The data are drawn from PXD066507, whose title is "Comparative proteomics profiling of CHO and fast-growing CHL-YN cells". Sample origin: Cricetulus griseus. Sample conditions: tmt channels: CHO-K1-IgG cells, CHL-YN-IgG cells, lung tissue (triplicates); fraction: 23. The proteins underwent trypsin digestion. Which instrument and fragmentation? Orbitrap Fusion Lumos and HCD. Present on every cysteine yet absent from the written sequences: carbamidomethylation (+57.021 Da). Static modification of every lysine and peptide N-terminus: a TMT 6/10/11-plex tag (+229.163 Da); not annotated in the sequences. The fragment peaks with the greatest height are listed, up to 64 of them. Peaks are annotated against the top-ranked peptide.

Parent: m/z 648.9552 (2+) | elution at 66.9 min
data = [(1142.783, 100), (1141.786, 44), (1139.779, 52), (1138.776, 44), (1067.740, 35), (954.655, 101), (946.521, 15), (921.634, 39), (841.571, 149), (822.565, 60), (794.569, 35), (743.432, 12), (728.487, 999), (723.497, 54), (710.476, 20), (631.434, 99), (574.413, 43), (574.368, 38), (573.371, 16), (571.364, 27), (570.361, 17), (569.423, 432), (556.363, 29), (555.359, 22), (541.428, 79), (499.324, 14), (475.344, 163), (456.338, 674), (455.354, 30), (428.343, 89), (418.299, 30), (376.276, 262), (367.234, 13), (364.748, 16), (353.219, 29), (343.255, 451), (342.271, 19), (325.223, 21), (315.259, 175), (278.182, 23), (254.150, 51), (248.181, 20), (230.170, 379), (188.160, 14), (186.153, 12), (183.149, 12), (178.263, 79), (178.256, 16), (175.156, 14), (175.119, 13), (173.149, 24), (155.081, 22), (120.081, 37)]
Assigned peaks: 155.081 internal-PG; 230.170 whole tag; 254.150 internal-PGV; 315.259 a1; 343.255 b1; 353.219 internal-PGVV; 364.748 y5 2+; 367.234 internal-LPGV; 376.276 y1; 428.343 a2; 456.338 b2; 475.344 y2; 541.428 a3; 569.423 b3; 574.413 y3; 631.434 y4; 723.497 b5; 728.487 y5; 794.569 a6; 822.565 b6; 841.571 y6; 921.634 b7; 954.655 y7
Candidate peptides:
1. LLLPGVVK (confident)
Mods: only the fixed ones; Formula: C57[13C]8H115N11[15N]2O13; Theoretical neutral mass: 1295.8946 Da; Precursor error: +0.9 ppm; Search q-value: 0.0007; Species: Cricetulus griseus; Measured neutral mass: 1295.896 Da